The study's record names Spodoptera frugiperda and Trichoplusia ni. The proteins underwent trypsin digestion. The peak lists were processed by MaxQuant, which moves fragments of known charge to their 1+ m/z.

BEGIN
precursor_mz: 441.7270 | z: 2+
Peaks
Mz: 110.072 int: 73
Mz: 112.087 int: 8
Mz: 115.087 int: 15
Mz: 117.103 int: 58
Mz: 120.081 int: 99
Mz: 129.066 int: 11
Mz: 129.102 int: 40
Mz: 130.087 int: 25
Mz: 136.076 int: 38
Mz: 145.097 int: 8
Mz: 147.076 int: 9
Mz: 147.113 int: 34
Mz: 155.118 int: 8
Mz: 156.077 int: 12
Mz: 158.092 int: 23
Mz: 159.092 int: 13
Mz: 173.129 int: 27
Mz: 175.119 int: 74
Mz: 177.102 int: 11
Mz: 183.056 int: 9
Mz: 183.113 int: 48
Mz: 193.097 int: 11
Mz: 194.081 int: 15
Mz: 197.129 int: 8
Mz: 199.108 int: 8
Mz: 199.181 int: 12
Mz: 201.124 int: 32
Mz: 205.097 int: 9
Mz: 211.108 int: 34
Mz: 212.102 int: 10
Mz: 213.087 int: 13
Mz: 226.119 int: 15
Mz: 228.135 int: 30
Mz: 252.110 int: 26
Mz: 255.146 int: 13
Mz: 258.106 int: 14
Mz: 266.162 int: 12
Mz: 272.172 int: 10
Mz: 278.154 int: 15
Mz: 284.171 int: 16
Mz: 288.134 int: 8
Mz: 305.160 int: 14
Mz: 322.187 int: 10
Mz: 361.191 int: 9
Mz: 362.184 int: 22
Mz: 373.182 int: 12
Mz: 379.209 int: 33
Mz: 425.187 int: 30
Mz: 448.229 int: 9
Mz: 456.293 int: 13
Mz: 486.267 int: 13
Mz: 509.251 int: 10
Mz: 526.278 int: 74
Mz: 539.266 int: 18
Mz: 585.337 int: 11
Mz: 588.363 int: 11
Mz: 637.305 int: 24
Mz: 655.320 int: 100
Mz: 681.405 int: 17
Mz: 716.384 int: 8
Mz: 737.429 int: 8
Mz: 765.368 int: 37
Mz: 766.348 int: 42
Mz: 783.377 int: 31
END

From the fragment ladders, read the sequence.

Precursor at m/z 441.7270 and 2+, hence neutral mass 881.439 Da.

Stepping through the y ions from the C-terminus, beginning from water plus a proton (19.018):
y1 175.119: +156.101 = R
y2 322.187: +147.068 = F
y3 379.209: +57.022 = G
y4 526.278: +147.069 = F
y5 655.320: +129.042 = E
y6 783.377: +128.057 = Q
Beyond the last y ion, up to the whole peptide (MH+): 99.07 = V

Match: VQEFGFR, calculated mass 881.440 Da.

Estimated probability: 99%
Peak annotations: 112.087 imm. R-NH3; 120.081 imm. F; 158.092 y1-NH3; 175.119 y1; 177.102 internal FG-CO; 205.097 internal FG; 211.108 b2-NH3; 228.135 b2; 258.106 internal QE; 305.160 y2-NH3; 322.187 y2; 362.184 y3-NH3; 379.209 y3; 509.251 y4-NH3; 526.278 y4; 637.305 y5-H2O; 655.320 y5; 765.368 y6-H2O; 766.348 y6-NH3; 783.377 y6